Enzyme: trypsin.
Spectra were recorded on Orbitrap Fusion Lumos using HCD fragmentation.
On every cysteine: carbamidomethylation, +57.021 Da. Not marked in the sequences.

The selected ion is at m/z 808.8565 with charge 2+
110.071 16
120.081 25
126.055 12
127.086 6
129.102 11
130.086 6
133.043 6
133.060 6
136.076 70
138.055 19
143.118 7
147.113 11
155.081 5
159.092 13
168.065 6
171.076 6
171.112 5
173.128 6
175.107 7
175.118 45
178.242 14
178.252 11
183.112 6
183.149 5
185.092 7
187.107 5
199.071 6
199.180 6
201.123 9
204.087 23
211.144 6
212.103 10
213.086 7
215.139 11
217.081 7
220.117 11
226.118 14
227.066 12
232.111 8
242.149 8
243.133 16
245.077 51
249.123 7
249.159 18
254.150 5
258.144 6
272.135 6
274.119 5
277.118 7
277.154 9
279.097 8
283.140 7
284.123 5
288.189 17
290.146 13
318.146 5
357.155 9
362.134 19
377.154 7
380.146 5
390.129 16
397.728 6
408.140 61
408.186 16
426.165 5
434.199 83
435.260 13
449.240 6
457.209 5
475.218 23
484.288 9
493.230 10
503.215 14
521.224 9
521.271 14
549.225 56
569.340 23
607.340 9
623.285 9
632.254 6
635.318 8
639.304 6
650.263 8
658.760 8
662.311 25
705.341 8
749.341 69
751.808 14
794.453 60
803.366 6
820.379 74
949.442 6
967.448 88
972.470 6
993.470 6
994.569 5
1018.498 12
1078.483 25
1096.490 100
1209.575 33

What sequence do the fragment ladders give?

The precursor at m/z 808.8565, charge 2+, has a neutral mass of 1615.698 Da.

y ladder, starting at 19.018 for water plus a proton, read from the C-terminus:
y1 175.118: +156.100 = R
y2 290.146: +115.028 = perhaps D
y4 434.199: +144.053 = possibly G + S (order not shown)
y5 549.225: +115.026 = D
y6 662.311: +113.086 = L/I
y7 749.341: +87.030 = S
y8 820.379: +71.038 = A
y9 967.448: +147.069 = F
y10 1096.490: +129.042 = E
y11 1209.575: +113.085 = L/I
From the final y ion to the whole peptide (MH+): 407.13 = residues not identified by this step

Series: b; read from: N-terminus; start: a proton (1.007):
b2 245.077: +244.070 = possibly D + E, or M(+15.99) + P (order not shown)
b3 408.140: +163.063 = Y
b4 521.224: +113.084 = L/I
b5 650.263: +129.039 = E

Result: [244.070 Da]YLEFASLD[144.053 Da][115.028 Da]R, incomplete where a mass is shown. Any L could be I.

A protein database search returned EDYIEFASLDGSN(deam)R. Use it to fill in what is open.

ED accounts for the 244.070 gap (calc. 244.070).
GS accounts for the 144.053 gap (calc. 144.053).
N(deam) accounts for the 115.028 gap (calc. 115.027).
Peptide mass: 1615.700 Da (calculated).

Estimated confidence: 98%
Peaks accounted for:
imm F	120.081
imm Y	136.076
internal-SL-CO	173.128
y1+	175.118
internal-SL-H2O	183.112
internal-SL	201.123
internal-IE-CO	215.139
a2+	217.081
b2-H2O+	227.066
internal-IE	243.133
b2+	245.077
internal-EF-CO	249.123
internal-YI-CO	249.159
y2-H2O+	272.135
internal-EF	277.118
internal-YI	277.154
internal-DY	279.097
y2+	290.146
a3+	380.146
b3-H2O+	390.129
b3+	408.140
y4+	434.199
y9-H2O++	475.218
a4+	493.230
b4-H2O+	503.215
b4+	521.224
y5+	549.225
b5-H2O+	632.254
b5+	650.263
y6+	662.311
y7+	749.341
y8+	820.379
y9-H2O+	949.442
y9+	967.448
y10-H2O+	1078.483
y10+	1096.490
y11+	1209.575